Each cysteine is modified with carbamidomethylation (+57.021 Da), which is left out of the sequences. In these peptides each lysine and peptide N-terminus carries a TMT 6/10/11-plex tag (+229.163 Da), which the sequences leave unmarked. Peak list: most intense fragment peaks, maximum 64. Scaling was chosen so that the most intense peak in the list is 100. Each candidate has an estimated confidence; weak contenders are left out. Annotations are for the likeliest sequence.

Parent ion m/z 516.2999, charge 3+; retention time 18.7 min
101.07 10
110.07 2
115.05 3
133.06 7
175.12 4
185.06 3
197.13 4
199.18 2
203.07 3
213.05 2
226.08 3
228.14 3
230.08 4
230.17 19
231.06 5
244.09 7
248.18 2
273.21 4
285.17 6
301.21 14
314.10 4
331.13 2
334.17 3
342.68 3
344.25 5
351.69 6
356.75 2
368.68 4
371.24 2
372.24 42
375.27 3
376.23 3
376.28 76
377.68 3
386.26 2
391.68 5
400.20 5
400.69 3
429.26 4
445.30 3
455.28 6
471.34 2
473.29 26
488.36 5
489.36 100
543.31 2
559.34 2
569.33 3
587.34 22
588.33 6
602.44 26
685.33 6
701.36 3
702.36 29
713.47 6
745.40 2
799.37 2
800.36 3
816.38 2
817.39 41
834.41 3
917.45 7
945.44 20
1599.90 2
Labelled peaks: 489.36 (y2) | 376.28 (y1) | 372.24 (b2) | 817.39 (b6) | 702.36 (b5) | 602.44 (y3) | 473.29 (b3) | 587.34 (b4) | 945.44 (b7) | 230.17 (tag ion) | 301.21 (b1) | 101.07 (imm. Q) | 244.09 (int(DQ)) | 917.45 (a7) | 455.28 (b3-H2O) | 713.47 (y4-NH3) | 685.33 (b5-NH3) | 588.33 (y8++) | 231.06 (int(DD)) | 344.25 (a2) | 230.08 (int(ND)) | 273.21 (a1) | 800.36 (b6-NH3) | 445.30 (a3) | 569.33 (b4-H2O) | 203.07 (int(DD-CO)) | 799.37 (b6-H2O) | 331.13 (int(TND)) | 559.34 (a4) | 471.34 (y2-H2O)
Peptide call: AATNDDQLLK
Match probability: 99%
Modifications: only the fixed ones | Molecular formula: C61[13C]8H117N15[15N]2O22 | Calculated mass: 1545.8768 Da | Protein match: Talin-1 (TLN1, P54939) | Observed mass: 1545.878 Da

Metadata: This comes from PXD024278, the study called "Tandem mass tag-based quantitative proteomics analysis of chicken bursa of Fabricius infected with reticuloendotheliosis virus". Sample from Gallus gallus. Experimental condition: strain: specific-pathogen-free chicken; material: bursa of Fabricius; fraction: 5. Digestion was done with trypsin. Peptides were fragmented with HCD and the spectra were recorded on Q Exactive Plus.